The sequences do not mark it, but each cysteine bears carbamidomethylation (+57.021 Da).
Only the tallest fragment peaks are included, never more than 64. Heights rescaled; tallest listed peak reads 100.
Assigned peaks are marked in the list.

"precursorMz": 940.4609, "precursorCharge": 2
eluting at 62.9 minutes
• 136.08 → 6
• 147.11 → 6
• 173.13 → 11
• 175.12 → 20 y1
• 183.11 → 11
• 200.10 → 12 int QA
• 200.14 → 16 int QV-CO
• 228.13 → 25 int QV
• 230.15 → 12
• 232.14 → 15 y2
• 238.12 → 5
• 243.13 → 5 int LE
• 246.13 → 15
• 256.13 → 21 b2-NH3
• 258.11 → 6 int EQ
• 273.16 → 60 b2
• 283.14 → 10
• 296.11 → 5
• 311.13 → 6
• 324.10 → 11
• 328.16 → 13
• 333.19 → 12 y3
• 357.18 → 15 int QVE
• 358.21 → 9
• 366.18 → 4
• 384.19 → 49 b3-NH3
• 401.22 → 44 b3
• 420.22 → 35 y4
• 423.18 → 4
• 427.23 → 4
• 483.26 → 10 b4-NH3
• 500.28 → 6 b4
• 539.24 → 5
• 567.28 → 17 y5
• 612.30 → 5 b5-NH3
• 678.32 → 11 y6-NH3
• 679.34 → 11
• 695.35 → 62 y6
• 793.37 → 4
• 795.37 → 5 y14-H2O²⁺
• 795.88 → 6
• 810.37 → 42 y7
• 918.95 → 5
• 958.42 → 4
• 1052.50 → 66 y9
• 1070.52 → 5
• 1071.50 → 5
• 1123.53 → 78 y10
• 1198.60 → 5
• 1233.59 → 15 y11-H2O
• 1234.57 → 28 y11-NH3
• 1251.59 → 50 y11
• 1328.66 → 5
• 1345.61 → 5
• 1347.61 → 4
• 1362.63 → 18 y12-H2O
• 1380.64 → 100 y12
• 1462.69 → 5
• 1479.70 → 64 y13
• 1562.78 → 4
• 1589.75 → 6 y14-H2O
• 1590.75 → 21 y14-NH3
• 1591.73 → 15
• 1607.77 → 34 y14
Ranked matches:
#1 TK[Carbamyl]QVEQALEDQFSTGR [85%]
PTMs: carbamylation on K2
Elemental formula: C78H126N24O30
Monoisotopic mass: 1878.9072 Da
Mass error: +0.0 ppm
Bonds covered: 13 of 15
Neutral mass: 1878.907 Da

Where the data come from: Sample from Dreissena polymorpha. The digesting enzyme was trypsin. Acquired on Q Exactive HF.